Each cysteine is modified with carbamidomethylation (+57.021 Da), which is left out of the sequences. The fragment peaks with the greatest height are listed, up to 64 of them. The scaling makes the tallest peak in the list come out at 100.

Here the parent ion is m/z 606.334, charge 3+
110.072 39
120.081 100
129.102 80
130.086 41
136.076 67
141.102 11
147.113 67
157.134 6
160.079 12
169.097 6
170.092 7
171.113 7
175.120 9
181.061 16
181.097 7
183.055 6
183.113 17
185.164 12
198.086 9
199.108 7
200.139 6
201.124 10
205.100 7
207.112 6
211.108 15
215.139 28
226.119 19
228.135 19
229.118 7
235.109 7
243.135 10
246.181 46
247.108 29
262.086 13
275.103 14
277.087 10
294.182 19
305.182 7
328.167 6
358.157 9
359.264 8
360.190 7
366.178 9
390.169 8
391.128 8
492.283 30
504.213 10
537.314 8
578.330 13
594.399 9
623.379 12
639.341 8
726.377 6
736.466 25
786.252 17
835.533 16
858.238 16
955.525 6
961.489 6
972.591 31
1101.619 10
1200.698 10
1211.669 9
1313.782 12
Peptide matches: {"INM[Oxidation]ELVEHVLTYIVK": "99%"}
Modifications: oxidation on M3
Assignments:
110.072 → H immonium
129.102 → y1-H2O
130.086 → y1-NH3
136.076 → Y immonium
147.113 → y1
200.139 → a2
211.108 → b2-NH3
228.135 → b2
246.181 → y2
359.264 → y3
366.178 → VEH internal
390.169 → M[Oxidation]EL internal
391.128 → NM[Oxidation]E internal
504.213 → b4
623.379 → y5
736.466 → y6
835.533 → y7
972.591 → y8
1101.619 → y9
1200.698 → y10
1313.782 → y11

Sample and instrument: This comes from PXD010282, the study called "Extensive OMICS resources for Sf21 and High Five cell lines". Species in the dataset: Spodoptera frugiperda and Trichoplusia ni. Conditions of this sample: strain: Sf21; material: cells; extract: tryptic peptides, high pH reversed-phase prefractionated; method: MaxQuant Andromeda peak list, HCD FTMS. The proteins had been digested by trypsin. Charge deconvolution was applied to those fragments whose charge was readable.